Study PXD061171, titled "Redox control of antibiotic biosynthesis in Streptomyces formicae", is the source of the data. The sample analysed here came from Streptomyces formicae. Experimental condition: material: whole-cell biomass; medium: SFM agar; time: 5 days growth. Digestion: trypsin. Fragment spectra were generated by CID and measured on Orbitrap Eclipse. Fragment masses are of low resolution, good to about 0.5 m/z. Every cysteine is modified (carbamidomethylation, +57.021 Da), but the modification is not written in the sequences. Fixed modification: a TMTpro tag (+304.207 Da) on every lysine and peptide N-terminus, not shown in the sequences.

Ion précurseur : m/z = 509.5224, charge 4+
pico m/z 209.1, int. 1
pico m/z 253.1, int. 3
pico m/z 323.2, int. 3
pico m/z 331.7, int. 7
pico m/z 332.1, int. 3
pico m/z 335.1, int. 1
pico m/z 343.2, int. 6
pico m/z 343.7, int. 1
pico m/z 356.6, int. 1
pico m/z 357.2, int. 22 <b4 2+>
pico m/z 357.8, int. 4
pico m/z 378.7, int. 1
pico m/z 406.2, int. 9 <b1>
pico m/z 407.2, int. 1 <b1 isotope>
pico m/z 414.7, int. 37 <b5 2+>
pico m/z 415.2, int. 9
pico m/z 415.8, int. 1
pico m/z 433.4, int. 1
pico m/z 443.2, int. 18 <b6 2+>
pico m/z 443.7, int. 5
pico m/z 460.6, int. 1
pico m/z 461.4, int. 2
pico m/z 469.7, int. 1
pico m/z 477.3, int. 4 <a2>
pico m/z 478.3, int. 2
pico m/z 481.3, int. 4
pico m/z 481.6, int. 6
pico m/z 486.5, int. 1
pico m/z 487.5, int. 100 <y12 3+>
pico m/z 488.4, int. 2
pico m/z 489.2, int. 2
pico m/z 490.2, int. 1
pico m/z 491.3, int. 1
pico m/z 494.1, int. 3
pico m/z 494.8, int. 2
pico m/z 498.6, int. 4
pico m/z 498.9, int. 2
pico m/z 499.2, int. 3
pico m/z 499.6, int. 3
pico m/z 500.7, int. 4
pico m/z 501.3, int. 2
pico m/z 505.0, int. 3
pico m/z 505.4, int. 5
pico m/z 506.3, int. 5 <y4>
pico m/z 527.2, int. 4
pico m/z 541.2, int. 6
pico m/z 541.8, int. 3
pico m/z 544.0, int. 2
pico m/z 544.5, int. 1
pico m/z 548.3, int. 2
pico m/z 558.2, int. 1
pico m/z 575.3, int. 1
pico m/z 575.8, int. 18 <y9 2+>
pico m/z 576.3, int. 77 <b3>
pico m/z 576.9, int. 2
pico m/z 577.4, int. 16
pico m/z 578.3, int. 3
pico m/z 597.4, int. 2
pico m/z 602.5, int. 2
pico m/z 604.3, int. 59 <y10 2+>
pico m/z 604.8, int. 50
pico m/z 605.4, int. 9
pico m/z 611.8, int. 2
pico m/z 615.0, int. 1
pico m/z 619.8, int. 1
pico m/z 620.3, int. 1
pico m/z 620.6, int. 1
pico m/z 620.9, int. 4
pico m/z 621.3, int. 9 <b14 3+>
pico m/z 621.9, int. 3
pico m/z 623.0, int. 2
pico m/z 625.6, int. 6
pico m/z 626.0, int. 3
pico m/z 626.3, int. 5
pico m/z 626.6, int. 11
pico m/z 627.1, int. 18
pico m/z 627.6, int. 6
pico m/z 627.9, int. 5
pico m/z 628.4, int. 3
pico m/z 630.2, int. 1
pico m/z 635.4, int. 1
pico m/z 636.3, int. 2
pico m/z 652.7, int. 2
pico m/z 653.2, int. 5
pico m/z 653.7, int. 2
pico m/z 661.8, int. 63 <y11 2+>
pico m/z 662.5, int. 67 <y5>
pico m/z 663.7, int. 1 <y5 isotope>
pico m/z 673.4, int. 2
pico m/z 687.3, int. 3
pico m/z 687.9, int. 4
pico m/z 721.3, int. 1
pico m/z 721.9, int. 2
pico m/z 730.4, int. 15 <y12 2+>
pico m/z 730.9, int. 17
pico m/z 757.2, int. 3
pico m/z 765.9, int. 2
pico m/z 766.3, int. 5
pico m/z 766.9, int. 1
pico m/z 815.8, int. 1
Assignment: TVAHDGPVYERPYAR
How sure: 99%
Runners-up: n/a
From protein: Phosphoribosylformylglycinamidine synthase subunit PurL (purL, A0A291QBA2)
Position in protein: 378-392
Species: Streptomyces formicae
Neutral mass: 2034.060 Da
Residues whose order the peaks leave open: V2-A3, P7-E10, P12-A14